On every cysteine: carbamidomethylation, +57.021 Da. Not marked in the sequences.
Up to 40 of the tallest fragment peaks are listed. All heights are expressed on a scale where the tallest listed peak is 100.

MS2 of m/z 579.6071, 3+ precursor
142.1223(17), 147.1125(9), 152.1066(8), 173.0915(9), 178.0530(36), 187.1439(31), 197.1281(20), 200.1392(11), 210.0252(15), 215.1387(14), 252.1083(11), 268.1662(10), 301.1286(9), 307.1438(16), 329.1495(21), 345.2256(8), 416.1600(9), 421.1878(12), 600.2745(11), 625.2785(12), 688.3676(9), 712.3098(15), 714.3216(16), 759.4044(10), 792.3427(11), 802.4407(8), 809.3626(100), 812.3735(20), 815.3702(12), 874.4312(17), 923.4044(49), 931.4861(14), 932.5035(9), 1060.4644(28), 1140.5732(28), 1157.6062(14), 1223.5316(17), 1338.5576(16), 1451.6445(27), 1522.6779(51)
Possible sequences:
- LTALDYHNPSGFNCK (confidence 0.99)
Calculated mass: 1735.7988 Da
Matched intensity: 65%
Bonds covered: 13 of 14
Protein: RNA transcription, translation and transport factor protein (RTRAF, Q9CQE8)
Residues: 6-20
Explained peaks:
142.1223(17) <unassigned>, 147.1125(9) <y1>, 152.1066(8) <unassigned>, 173.0915(9) <TA internal>, 178.0530(36) <unassigned>, 187.1439(31) <a2>, 197.1281(20) <b2-18>, 200.1392(11) <unassigned>, 210.0252(15) <unassigned>, 215.1387(14) <b2>, 252.1083(11) <HN internal>, 268.1662(10) <b3-18>, 301.1286(9) <YH internal>, 307.1438(16) <y2>, 329.1495(21) <unassigned>, 345.2256(8) <unassigned>, 416.1600(9) <DYH internal>, 421.1878(12) <y3>, 600.2745(11) <unassigned>, 625.2785(12) <y5>, 688.3676(9) <unassigned>, 712.3098(15) <y6>, 714.3216(16) <unassigned>, 759.4044(10) <unassigned>, 792.3427(11) <y7-17>, 802.4407(8) <unassigned>, 809.3626(100) <y7>, 812.3735(20) <y14^2>, 815.3702(12) <unassigned>, 874.4312(17) <unassigned>, 923.4044(49) <y8>, 931.4861(14) <unassigned>, 932.5035(9) <unassigned>, 1060.4644(28) <y9>, 1140.5732(28) <unassigned>, 1157.6062(14) <unassigned>, 1223.5316(17) <y10>, 1338.5576(16) <y11>, 1451.6445(27) <y12>, 1522.6779(51) <y13>

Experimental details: Taxon: Mus musculus. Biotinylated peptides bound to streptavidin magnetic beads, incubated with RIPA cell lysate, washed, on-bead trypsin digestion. Sample details: strain: EGFP-SSC cell line; material: spermatogonial stem cell lysate; treatment: H3S10ph peptide bait; time: 48 h differentiation co-culture; extract: biotin-streptavidin peptide pull-down, on-bead digest. Digested with trypsin. Spectrometer: Orbitrap Fusion Lumos. Processing: isotope clusters collapsed and converted to charge 1; other peaks left as measured.